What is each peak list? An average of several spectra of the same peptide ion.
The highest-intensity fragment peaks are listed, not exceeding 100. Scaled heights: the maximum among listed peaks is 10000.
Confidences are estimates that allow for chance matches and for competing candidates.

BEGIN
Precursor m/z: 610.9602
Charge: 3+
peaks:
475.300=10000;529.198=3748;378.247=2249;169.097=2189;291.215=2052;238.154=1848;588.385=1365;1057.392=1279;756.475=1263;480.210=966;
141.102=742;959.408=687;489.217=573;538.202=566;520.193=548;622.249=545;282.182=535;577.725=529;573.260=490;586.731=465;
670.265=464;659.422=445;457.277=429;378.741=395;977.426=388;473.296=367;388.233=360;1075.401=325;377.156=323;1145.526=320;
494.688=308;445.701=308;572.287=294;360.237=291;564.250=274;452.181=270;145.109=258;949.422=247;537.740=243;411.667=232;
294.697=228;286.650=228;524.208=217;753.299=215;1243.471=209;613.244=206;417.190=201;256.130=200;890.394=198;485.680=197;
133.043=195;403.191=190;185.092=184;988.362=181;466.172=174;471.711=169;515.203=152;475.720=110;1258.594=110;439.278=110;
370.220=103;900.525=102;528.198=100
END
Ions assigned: 291.215 (y1 +K[+144.1021]), 378.247 (y2 +S), 475.300 (y3 +P), 238.154 (y3++), 588.385 (y4 +L), 294.697 (y4++), 659.422 (y5 +A), 756.475 (y6 +P), 378.741 (y6++), 900.525 (y8 +GS), 670.265 (b4), 466.172 (b6++ +TC[+57.0215]), 988.362 (b7 +G), 494.688 (b7++), 1075.401 (b8 +S), 538.202 (b8++), 586.731 (b9++ +P), 622.249 (b10++ +A), 360.237 (y2-H2O), 572.287 (b4-H3PO4), 286.650 (b4-H3PO4++), 753.299 (b5-H2O), 377.156 (b5-H2O++), 417.190 (b6-H3PO4++), 890.394 (b7-H3PO4), 445.701 (b7-H3PO4++), 485.680 (b7-H2O++), 977.426 (b8-H3PO4), 1057.392 (b8-H2O), 489.217 (b8-H3PO4++), 529.198 (b8-H2O++), 537.740 (b9-H3PO4++), 577.725 (b9-H2O++), 573.260 (b10-H3PO4++), 613.244 (b10-H2O++), 1258.594 (b11-H3PO4), 141.102 (PA-CO internal), 169.097 (PA internal), 185.092 (SP internal), 256.130 (SPA internal), 282.182 (PAL internal), 133.043 (imm(C(cam))), 145.109 (whole tag)
Best candidate: [+144.1021]-RSS[+79.9663]DTC[+57.0215]GSPALPSK[+144.1021], probability 65% or [+144.1021]-RS[+79.9663]SDTC[+57.0215]GSPALPSK[+144.1021], probability 35%
The site of the modification is ambiguous.
Protein: Amyloid beta A4 precursor protein-binding family B member 1-interacting protein (Apbb1ip, Q8R5A3)
Protein positions: 530-543

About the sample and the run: The sample comes from Mus musculus. Ions fragmented via HCD.